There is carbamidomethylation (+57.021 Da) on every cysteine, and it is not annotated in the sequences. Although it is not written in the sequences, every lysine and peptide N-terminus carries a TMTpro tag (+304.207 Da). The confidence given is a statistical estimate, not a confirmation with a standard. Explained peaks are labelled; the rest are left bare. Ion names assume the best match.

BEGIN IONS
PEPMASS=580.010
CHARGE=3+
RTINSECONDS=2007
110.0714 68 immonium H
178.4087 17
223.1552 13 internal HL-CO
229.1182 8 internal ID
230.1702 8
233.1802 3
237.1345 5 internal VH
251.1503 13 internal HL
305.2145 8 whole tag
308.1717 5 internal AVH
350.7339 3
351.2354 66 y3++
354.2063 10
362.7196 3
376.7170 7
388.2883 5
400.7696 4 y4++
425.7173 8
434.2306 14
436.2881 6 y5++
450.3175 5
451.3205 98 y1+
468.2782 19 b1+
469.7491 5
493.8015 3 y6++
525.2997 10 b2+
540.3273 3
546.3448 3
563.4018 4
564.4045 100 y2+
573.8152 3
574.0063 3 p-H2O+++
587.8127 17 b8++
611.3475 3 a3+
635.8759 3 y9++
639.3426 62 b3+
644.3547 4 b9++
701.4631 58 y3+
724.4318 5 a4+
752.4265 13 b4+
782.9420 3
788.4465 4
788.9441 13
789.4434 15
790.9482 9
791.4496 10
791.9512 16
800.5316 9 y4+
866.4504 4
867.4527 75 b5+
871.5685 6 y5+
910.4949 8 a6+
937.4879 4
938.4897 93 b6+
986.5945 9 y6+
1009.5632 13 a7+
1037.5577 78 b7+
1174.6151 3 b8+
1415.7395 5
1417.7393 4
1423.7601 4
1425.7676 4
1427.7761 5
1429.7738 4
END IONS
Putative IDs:
  YGNIDAVHLK | 99%
Mods: only the fixed ones
Chemical formula: C67[13C]14H130N16[15N]4O21
Calculated monoisotopic mass: 1737.0070 Da
Explained intensity: 81%
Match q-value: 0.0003
Measured neutral mass: 1737.008 Da

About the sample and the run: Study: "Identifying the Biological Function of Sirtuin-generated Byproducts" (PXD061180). The biological source of the sample is Homo sapiens. Conditions of this sample: strain: HCT116; material: cell lysate; extract: soluble fraction after 48-58 °C heat gradient; multiplexed treatments: water control, O-acetyl-ADP-ribose, ADP-ribose, nicotinamide, NAD, AMP (1 mM each). The enzyme used for digestion was trypsin. How were the spectra acquired? On Orbitrap Fusion Lumos, using HCD.